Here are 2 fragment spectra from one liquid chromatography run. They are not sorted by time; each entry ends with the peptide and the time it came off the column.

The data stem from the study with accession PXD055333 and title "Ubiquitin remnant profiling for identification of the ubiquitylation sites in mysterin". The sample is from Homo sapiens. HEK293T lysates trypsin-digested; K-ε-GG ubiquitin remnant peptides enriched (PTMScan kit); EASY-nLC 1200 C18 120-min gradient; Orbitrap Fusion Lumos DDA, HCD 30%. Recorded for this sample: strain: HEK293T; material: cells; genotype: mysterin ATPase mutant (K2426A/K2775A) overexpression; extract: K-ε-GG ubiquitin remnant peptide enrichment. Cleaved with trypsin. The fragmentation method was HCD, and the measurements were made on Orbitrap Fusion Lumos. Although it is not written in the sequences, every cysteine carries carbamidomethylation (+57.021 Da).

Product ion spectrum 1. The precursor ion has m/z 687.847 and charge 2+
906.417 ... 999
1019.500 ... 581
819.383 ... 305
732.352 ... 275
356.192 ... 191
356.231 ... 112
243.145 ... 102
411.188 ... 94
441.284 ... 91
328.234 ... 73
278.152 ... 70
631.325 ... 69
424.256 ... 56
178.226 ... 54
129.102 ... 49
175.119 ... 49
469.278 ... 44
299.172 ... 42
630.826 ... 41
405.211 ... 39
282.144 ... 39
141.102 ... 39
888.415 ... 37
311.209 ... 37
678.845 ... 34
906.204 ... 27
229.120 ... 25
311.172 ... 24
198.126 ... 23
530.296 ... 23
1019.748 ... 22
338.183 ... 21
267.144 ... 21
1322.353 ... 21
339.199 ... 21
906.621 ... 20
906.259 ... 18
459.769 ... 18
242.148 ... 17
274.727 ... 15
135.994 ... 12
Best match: (ac)-AK(gg)ISSPTETER
Probability: 0.99
Peak assignments: 175.119 y1 +R, 405.211 y3 +TE, 732.352 y6 +PTE, 819.383 y7 +S, 906.417 y8 +S, 1019.500 y9 +I, 631.325 y10(2+) +K(gg), 356.192 b2 +(ac)-AK(gg), 469.278 b3 +I, 888.415 y8-H2O, 338.183 b2-H2O, 441.284 a3, 678.845 p-H2O(2+), 328.234 int(K(gg)I-CO), 356.231 int(K(gg)I), 530.296 int(K(gg)ISS)
RT: 45.2 min

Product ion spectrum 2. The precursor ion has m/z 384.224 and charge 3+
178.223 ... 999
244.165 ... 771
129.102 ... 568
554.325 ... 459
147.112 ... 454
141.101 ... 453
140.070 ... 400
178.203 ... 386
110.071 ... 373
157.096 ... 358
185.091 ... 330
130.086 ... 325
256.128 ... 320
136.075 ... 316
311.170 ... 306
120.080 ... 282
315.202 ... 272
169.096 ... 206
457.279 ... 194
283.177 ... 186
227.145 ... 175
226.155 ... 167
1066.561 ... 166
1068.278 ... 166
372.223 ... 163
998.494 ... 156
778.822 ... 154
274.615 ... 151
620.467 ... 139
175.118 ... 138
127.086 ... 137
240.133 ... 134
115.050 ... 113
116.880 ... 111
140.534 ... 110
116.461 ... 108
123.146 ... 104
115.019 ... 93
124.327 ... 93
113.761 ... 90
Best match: SPAVK(gg)PAAAPK
Probability: 0.99
Peak assignments: 147.112 y1 +K, 244.165 y2 +P, 315.202 y3 +A, 457.279 y5 +AA, 554.325 y6 +P, 185.091 b2 +SP, 256.128 b3 +A, 129.102 y1-H2O, 130.086 y1-NH3, 226.155 y2-H2O, 157.096 a2, 240.133 int(PAA), 311.170 int(PAAA)
RT: 35.3 min